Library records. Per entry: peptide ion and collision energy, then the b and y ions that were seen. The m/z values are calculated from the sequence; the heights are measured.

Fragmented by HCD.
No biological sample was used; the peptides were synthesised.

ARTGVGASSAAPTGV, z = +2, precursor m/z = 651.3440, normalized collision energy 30
118.086, 1.0 y1
175.108, 4.3 y2
228.146, 0.7 b2
276.155, 7.5 y3
307.174, 0.4 b7²⁺
350.690, 0.4 b8²⁺
373.208, 94.7 y4
386.215, 0.7 b4
394.206, 1.0 b9²⁺
429.725, 3.9 b10²⁺
444.245, 10.3 y5
465.244, 4.9 b11²⁺
485.283, 2.4 b5
513.770, 3.3 b12²⁺
515.282, 0.7 y6
542.305, 1.1 b6
564.294, 2.1 b13²⁺
592.805, 1.9 b14²⁺
602.314, 0.7 y7
613.342, 3.9 b7
689.346, 0.6 y8
700.374, 2.3 b8
787.406, 3.3 b9
817.405, 0.2 y10
858.443, 14.2 b10
929.480, 100.0 b11
1127.580, 2.3 b13
1184.602, 1.6 b14

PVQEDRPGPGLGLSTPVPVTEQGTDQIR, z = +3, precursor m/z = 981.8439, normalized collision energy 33
175.119, 7.3 y1
197.128, 35.0 b2
288.203, 2.5 y2
325.187, 12.3 b3
409.212, 3.1 y7²⁺
416.262, 21.9 y3
454.230, 4.1 b4
517.257, 4.1 b10²⁺
524.257, 1.3 y9²⁺
531.289, 3.0 y4
569.257, 4.2 b5
573.791, 7.8 y10²⁺
573.799, 7.8 b11²⁺
602.309, 22.8 b12²⁺
622.318, 46.1 y11²⁺
632.336, 3.2 y5
658.852, 14.2 b13²⁺
671.852, 1.3 y12²⁺
689.358, 17.7 y6
702.367, 7.3 b14²⁺
720.378, 2.1 y13²⁺
725.358, 12.9 b6
752.891, 5.5 b15²⁺
770.902, 1.9 y14²⁺
801.418, 5.5 b16²⁺
817.416, 14.4 y7
822.410, 1.6 b7
850.952, 3.8 b17²⁺
879.432, 4.2 b8
899.471, 1.0 y17²⁺
899.478, 1.0 b18²⁺
946.459, 11.3 y8
1033.506, 3.4 b10
1047.506, 33.3 y9
1110.087, 1.2 y22²⁺
1146.575, 13.4 y10
1146.590, 13.4 b11
1188.138, 1.3 y23²⁺
1203.612, 6.0 b12
1243.628, 100.0 y11
1245.651, 12.9 y24²⁺
1264.635, 1.1 b25²⁺
1310.172, 2.3 y25²⁺
1316.696, 7.1 b13
1342.696, 5.7 y12
1374.202, 4.0 y26²⁺
1403.728, 4.5 b14
1423.736, 2.3 y27²⁺
1439.749, 36.8 y13
1504.775, 12.8 b15
1540.797, 3.1 y14
1627.829, 3.3 y15
1700.897, 8.0 b17

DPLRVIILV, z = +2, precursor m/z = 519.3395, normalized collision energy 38
118.086, 30.2 y1
231.170, 34.7 y2
241.640, 3.6 b4²⁺
291.174, 10.6 b5²⁺
347.716, 4.3 b6²⁺
404.258, 4.6 b7²⁺
482.272, 19.0 b4
581.341, 47.6 b5
694.425, 100.0 b6
807.509, 84.3 b7
920.593, 15.0 b8

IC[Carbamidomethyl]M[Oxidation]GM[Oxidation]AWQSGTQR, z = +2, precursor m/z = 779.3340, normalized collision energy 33
175.119, 64.0 y1
274.122, 52.1 b2
303.178, 12.9 y2
404.225, 9.3 y3
421.157, 8.0 b3
461.247, 38.8 y4
478.179, 8.4 b4
548.279, 100.0 y5
625.214, 6.1 b5
642.777, 7.0 y11²⁺
676.337, 97.7 y6
696.251, 9.1 b6
722.792, 15.5 y12²⁺
862.417, 93.8 y7
882.331, 5.8 b7
933.454, 95.2 y8
1080.489, 13.5 y9
1137.511, 50.9 y10
1284.546, 19.6 y11